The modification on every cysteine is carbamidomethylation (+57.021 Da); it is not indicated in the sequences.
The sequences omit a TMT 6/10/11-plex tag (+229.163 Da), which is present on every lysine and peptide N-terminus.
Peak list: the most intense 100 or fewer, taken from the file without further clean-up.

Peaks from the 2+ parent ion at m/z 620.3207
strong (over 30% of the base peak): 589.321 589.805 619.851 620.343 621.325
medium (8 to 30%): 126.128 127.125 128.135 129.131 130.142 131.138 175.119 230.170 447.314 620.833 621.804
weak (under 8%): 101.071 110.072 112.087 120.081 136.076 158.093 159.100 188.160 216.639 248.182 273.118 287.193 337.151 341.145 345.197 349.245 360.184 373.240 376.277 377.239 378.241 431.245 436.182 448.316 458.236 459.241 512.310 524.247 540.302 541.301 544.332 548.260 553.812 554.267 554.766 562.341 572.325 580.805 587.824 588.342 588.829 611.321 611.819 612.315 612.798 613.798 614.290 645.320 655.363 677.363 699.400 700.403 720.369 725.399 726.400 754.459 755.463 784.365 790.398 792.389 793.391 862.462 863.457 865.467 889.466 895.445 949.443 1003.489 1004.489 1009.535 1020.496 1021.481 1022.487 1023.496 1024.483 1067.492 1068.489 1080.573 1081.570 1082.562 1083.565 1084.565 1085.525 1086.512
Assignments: y1 +R at 175.12, y7 at 895.45, b1 +D at 345.20, b3 +YH at 645.32, b4 +F at 792.39, y1-NH3 at 158.09, precursor-H2O(2+) at 611.32, imm. H at 110.07, imm. R-NH3 at 112.09, imm. F at 120.08, imm. Y at 136.08, whole tag at 230.17, tag reporter at 126.13, tag reporter at 127.13, tag reporter at 128.14, tag reporter at 129.13, tag reporter at 130.14, tag reporter at 131.14, precursor-H2O(2+) 13C at 611.82, b4 13C at 793.39
Candidates, best first:
1. DYHFVSSR - 0.90
Modifications: only the fixed ones; Chemical formula: C53[13C]4H83N14[15N]O16; Backbone bonds with an ion: 4 of 7; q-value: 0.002; Order not shown by the fragments: Y2-H3, V5-S7

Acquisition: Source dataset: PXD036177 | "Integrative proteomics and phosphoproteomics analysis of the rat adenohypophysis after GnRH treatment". The material is from Rattus norvegicus. Proteins were cut into peptides with trypsin. Instrument = Q Exactive HF; fragmentation = HCD.